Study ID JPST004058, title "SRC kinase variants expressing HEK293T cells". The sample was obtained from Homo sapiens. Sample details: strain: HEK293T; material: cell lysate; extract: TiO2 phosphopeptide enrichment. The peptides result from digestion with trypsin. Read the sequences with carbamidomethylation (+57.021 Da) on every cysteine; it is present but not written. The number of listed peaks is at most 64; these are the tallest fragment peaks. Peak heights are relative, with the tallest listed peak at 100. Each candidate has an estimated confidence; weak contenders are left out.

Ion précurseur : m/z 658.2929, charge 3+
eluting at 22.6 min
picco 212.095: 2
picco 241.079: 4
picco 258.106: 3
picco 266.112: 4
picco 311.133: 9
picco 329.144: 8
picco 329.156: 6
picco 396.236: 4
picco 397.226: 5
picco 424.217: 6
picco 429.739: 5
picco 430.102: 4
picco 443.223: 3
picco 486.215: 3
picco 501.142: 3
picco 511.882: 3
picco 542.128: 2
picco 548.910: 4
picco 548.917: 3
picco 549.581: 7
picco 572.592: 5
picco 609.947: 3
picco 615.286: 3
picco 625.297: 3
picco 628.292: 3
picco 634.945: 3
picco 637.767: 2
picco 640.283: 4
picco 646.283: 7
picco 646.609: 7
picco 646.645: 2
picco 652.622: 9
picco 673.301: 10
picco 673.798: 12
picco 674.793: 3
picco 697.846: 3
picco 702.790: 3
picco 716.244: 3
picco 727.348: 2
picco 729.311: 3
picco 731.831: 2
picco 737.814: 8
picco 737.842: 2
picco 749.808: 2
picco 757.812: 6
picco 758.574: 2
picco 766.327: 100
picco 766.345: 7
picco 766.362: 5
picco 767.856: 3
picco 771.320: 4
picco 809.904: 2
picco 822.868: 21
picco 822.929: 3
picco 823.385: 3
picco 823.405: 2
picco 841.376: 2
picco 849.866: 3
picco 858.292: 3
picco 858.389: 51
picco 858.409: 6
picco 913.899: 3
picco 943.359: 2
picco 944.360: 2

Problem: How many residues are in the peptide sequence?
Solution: 16 amino acid residues.

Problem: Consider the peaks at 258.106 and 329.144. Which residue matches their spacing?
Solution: Measured gap 71.038 versus residue mass 71.037: a match to alanine (A).

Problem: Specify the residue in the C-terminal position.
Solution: Lysine [K].

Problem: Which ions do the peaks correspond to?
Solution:
y7++	429.74
y10++	673.30
y11++	737.81
y12++	766.33
y13++	822.87
y13+++	548.92
y14++	858.39
y14+++	572.59
b2	258.11
b3	329.14
b6	628.29
b14++	849.87
b15++	913.90
y11-NH3++	729.31
y12-NH3++	757.81
b2-NH3	241.08
b3-H2O	311.13
b4-H2O	424.22
p-NH3+++	652.62
GEY(ph) internal	430.10
y10++ 13C	673.80

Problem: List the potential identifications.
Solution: EQAIGEY(ph)EDLRAENQK
ID confidence: firm, 99%